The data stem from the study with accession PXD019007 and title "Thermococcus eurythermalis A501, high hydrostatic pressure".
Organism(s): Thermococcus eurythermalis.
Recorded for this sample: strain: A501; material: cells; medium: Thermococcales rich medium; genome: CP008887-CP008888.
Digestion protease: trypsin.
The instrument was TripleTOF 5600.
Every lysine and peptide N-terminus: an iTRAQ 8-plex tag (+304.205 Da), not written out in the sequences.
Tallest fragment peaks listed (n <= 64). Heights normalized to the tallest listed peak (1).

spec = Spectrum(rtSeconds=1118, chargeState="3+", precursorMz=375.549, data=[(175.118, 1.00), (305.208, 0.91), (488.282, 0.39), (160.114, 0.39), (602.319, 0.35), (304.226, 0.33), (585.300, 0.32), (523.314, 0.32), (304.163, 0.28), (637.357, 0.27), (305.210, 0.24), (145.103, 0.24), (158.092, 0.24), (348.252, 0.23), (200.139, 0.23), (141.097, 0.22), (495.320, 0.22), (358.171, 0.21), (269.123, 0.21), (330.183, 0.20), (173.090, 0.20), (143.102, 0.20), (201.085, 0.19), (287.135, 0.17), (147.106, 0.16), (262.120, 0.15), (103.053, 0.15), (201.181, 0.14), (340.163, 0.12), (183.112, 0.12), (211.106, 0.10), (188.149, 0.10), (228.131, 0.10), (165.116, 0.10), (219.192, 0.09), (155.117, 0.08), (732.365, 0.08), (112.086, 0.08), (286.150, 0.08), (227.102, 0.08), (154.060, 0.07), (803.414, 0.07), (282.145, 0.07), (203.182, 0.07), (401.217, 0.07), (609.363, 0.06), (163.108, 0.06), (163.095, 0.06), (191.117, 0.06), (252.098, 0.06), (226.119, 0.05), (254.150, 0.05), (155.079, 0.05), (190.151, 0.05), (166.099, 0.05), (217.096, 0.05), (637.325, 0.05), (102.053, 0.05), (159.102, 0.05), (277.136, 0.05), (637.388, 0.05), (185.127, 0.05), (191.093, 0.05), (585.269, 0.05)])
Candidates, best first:
#1 AFNIAER (uncertain, 45%)
#2 AFNLAER (uncertain, 45%)
Mass alone cannot separate the I and L versions.
Identified fragments (first sequence):
y1: 175.118
y4: 488.282
y5: 602.319
y5-17: 585.300
b2: 523.314
y2: 304.163
b3: 637.357
tag ion: 305.210
y1-17: 158.092
a1: 348.252
a2: 495.320
y3-17: 358.171
y2-17: 287.135
y6-17: 732.365
immonium R-17: 112.086
y2-18: 286.150
a3: 609.363
immonium E: 102.053